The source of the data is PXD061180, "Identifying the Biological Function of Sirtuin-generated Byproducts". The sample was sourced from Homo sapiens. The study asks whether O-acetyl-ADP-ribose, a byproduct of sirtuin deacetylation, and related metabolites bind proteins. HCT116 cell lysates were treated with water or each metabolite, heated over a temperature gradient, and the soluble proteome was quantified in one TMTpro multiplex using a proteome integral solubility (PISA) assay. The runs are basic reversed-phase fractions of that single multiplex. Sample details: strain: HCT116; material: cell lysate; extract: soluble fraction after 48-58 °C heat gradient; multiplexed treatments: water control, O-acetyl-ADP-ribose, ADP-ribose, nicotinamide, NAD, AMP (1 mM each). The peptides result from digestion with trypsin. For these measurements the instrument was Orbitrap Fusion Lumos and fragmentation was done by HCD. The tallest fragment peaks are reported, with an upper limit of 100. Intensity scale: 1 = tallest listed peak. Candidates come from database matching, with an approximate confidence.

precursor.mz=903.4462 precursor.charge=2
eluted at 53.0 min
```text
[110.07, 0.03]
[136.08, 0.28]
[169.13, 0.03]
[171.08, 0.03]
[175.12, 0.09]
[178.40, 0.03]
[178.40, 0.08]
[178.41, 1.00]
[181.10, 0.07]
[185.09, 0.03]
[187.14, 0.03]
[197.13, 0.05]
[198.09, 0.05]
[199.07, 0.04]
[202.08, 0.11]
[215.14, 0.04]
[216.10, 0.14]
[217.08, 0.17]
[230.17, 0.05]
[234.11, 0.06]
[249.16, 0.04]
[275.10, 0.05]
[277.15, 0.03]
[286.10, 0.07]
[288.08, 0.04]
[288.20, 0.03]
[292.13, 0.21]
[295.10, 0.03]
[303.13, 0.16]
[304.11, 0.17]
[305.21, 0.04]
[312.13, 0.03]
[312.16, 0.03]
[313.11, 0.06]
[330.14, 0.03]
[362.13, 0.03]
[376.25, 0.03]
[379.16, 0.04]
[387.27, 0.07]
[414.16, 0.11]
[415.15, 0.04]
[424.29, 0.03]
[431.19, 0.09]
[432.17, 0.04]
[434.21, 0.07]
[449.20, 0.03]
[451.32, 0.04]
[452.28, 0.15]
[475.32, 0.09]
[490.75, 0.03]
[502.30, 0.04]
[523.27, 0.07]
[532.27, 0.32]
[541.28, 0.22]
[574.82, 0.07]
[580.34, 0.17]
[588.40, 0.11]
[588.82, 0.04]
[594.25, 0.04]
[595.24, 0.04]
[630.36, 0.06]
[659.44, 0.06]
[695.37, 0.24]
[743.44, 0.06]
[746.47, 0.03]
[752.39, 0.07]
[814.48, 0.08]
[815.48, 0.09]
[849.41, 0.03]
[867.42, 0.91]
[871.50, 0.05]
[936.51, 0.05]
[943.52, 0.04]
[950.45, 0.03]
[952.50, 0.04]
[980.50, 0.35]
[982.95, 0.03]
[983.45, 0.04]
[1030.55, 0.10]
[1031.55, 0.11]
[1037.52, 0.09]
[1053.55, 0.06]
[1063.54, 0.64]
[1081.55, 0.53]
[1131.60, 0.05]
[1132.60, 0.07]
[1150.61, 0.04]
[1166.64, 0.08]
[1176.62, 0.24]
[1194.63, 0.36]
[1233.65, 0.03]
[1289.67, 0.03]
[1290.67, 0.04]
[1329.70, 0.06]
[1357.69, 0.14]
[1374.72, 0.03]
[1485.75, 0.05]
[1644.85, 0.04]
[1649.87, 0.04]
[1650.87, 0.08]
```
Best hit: [TMTpro]-FQDGDLTLYQSNT
Conf.: 99%
PTMs: a TMTpro tag on the N-terminus; Chemical formula: C73[13C]7H121N17[15N]2O28; Monoisotopic mass: 1804.8804 Da; Precursor mass error: -1.4 ppm; Explained intensity: 57%; Protein: Glutathione S-transferase P (GSTP1, P09211); Location: 56-68; Measured neutral mass: 1804.878 Da; Cleavage: one end was not made by the enzyme; Stretches of unproven order: N12-T13
Fragment annotation:
  234.11 y2
  449.20 y4
  452.28 b1
  580.34 b2
  695.37 b3
  752.39 b4
  867.42 b5
  980.50 b6
  1081.55 b7
  1194.63 b8
  1357.69 b9
  1485.75 b10
  216.10 y2-H2O
  217.08 y2-NH3
  303.13 y3-H2O
  304.11 y3-NH3
  431.19 y4-H2O
  432.17 y4-NH3
  594.25 y5-H2O
  595.24 y5-NH3
  849.41 b5-H2O
  1063.54 b7-H2O
  1176.62 b8-H2O
  424.29 a1
  952.50 a6
  1053.55 a7
  1166.64 a8
  1329.70 a9
  187.14 internal LT-CO
  197.13 internal LT-H2O
  202.08 internal SN
  215.14 internal LT
  249.16 internal LY-CO
  277.15 internal LY
  288.08 internal DGD
  292.13 internal YQ
  312.13 internal QSN-H2O
  330.14 internal QSN
  379.16 internal YQS
  136.08 Y immonium
  305.21 whole tag